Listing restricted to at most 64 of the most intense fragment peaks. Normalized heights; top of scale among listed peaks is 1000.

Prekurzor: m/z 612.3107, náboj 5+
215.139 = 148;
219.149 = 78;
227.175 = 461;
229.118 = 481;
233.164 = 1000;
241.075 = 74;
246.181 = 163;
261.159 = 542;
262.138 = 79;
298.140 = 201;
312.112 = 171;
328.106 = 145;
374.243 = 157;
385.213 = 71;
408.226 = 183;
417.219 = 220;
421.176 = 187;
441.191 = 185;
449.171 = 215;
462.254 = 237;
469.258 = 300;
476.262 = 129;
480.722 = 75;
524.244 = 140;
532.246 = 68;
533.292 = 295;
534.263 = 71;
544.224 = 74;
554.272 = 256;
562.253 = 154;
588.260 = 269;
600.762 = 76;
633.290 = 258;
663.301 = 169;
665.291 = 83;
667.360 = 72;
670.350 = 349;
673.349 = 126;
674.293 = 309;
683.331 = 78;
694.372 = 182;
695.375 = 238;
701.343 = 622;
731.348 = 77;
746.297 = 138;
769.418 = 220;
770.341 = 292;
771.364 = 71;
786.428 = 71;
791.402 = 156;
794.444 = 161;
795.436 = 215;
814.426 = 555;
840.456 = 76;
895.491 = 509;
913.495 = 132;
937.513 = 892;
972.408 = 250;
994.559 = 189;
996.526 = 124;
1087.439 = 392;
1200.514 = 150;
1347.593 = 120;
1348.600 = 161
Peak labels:
a2	233.164
y9	937.513
b6	701.343
b7	814.426
b2	261.159
b8-H2O	895.491
internal LD	229.118
internal LL	227.175
y6	670.350
y9++	469.258
y5	533.292
b5	588.260
y4	462.254
y7	769.418
internal ACHH	449.171
internal PAE	298.140
internal LSHC	441.191
internal ACH	312.112
internal TL	215.139
internal SHC	328.106
b8	913.495
internal PAVHA	476.262
a6	673.349
b9-H2O	996.526
y2	262.138
b6-H2O	683.331
y8	840.456
internal HC	241.075
a7	786.428
y7++	385.213
Assignment: FLSHCLLVTLACHHPAEFTPAVHASLDK - fairly high, 90%
Chemical formula: C139H213N37O37S2 | Theoretical neutral mass: 3056.5365 Da | Intensity explained: 61% | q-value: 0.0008 | Observed mass: 3056.517 Da

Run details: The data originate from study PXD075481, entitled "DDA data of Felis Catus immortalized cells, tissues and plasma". The sample was prepared from Felis catus. The sample: material: brain tissue; health: healthy. The digesting enzyme was trypsin. Recorded with HCD fragmentation (instrument: Q Exactive HF).